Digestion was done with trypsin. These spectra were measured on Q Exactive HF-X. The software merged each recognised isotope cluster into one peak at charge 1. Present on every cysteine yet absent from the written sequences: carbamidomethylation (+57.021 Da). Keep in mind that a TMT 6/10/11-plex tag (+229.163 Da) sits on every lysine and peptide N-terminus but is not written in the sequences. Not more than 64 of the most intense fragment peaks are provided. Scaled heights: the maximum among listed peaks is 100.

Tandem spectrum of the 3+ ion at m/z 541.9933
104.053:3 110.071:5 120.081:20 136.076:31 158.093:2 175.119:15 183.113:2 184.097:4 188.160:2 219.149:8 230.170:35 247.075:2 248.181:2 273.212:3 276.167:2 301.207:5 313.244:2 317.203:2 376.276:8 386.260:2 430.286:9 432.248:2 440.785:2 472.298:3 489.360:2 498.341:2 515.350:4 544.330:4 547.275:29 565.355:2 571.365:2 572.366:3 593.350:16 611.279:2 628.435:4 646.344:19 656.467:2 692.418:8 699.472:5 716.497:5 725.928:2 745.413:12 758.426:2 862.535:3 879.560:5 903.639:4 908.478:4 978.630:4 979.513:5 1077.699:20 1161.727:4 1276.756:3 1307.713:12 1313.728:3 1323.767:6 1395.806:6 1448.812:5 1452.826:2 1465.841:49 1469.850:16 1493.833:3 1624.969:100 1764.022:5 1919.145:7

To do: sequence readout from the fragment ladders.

For the precursor at m/z 541.9933 in charge state 3+, the neutral mass is 1622.958 Da.

The y ions, taken from the C-terminus, build up from water plus a proton (19.018):
y1 175.119: +156.101 = R
y 716.497: +541.378 = an open gap
y 879.560: +163.063 = Y
y 978.630: +99.070 = V
y 1077.699: +99.069 = V
y 1323.767: +246.068 = a gap that fits D + M (order open)
Going from the last y ion to the whole peptide (MH+): 300.20 = A with the terminal +229.16

b series read N-terminus first; origin at a proton (1.007):
b1 301.207: +300.200 = A with the terminal +229.16
b2 432.248: +131.041 = M
b3 547.275: +115.027 = D
b4 646.344: +99.069 = V
b5 745.413: +99.069 = V
b6 908.478: +163.065 = Y
b7 979.513: +71.035 = A
Remaining mass between the last b ion and MH+ - H2O: 626.44 = an open gap

Joining the ladders at b 979.513 and y 175.119: 470.34 = a gap that fits K(+229.16) + L/I (order open)

What the steps support is AMDVVYA<470.34>R; they leave the rest open.

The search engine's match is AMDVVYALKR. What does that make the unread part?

LK(+229.16) accounts for the 470.34 gap (calc. 470.342).
Whole peptide: calculated 1622.958 Da, measured 1622.958.

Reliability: 0.99
Peak labels: {"104.053": "imm. M", "136.076": "imm. Y", "158.093": "y1-NH3+", "175.119": "y1+", "230.170": "tag ion", "273.212": "a1+", "301.207": "b1+", "432.248": "b2+", "515.350": "y2-NH3+", "547.275": "b3+", "628.435": "y3-NH3+", "646.344": "b4+", "699.472": "y4-NH3+", "716.497": "y4+", "745.413": "b5+", "862.535": "y5-NH3+", "879.560": "y5+", "908.478": "b6+", "978.630": "y6+", "979.513": "b7+", "1077.699": "y7+", "1323.767": "y9+"}